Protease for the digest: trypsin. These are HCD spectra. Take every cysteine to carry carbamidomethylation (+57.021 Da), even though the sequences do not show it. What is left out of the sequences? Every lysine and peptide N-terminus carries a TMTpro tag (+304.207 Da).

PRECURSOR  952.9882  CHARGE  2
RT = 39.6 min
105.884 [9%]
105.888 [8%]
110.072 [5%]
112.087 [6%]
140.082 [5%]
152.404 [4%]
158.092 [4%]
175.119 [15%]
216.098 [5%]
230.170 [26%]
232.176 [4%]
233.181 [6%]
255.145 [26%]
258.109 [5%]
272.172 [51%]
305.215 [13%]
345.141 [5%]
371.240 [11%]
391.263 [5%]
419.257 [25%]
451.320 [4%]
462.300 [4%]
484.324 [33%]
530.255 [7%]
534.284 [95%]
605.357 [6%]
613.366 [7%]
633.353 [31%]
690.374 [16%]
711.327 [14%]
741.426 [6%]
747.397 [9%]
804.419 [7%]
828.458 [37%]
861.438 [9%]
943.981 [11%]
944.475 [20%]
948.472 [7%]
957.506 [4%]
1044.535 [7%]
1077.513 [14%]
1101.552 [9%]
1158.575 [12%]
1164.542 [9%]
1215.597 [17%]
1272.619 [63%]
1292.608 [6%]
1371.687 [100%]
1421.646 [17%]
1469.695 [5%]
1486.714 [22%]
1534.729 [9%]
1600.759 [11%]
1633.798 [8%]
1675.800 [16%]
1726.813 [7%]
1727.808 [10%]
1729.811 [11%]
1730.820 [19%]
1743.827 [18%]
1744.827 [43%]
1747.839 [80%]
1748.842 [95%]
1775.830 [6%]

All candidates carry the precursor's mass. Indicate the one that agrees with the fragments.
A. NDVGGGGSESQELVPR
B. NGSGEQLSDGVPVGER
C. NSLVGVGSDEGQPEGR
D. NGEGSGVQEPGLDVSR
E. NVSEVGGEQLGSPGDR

NDVGGGGSESQELVPR, choice A. Matched b and y fragment ions: 29 for A, 4 for B, 4 for C, 4 for D and 5 for E.

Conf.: 99%
Ions assigned:
  1371.687 y14
  534.284 b2
  1272.619 y13
  272.172 y2
  828.458 y7
  484.324 y4
  633.353 b3
  255.145 y2-17
  419.257 b1
  1486.714 y15
  944.475 precursor-17^2+
  1215.597 y12
  1421.646 b12
  690.374 b4
  175.119 y1
  1077.513 b9
  305.215 whole tag
  1158.575 y11
  371.240 y3
  943.981 precursor-18^2+
  861.438 b7
  1164.542 b10
  1534.729 b13
  747.397 b5
  1101.552 y10
  1633.798 b14
  613.366 y5
  1044.535 y9
  948.472 b8
  804.419 b6
  112.087 Imm-R-17
  741.426 y6
  605.357 a3
  1292.608 b11
  216.098 SQ internal
  345.141 ESQ internal
  1469.695 y15-17
  258.109 QE internal
  391.263 a1
  158.092 y1-17
  957.506 y8